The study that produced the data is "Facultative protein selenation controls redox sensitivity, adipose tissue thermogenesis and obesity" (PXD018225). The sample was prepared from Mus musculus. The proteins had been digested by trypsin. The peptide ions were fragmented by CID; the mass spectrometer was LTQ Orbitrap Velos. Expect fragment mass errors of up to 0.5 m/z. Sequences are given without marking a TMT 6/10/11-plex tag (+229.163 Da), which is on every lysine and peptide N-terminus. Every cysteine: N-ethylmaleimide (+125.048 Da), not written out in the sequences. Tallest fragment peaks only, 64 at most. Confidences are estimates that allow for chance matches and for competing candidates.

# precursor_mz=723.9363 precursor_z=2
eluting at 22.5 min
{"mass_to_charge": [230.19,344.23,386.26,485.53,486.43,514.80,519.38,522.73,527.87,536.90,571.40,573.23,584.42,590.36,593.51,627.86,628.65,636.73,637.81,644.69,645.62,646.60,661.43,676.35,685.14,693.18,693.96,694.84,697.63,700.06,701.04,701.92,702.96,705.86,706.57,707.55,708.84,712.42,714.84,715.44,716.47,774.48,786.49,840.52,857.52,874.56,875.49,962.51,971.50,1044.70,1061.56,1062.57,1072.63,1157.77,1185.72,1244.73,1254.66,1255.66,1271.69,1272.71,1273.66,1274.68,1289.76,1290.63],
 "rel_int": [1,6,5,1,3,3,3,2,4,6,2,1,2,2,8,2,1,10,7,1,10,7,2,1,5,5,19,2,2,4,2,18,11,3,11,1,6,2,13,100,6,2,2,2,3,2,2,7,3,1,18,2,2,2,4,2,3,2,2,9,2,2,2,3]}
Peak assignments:
- 875.49: y8
- 962.51: y9 +S
- 1061.56: y10 +V
- 386.26: b1 +R
- 786.49: b5
- 971.50: b7 +AN
- 1072.63: b8 +T
- 1185.72: b9 +L
- 1272.71: b10 +S
- 636.73: b10++
- 1254.66: b10-H2O
- 1244.73: a10
- 714.84: prec-H2O++
- 1062.57: y10 isotope
- 1273.66: b10 isotope
Suggested sequence: RVSTLANTLSR
How sure: 0.99
Monoisotopic mass: 1445.8517 Da; Explained intensity: 22%; Observed mass: 1445.858 Da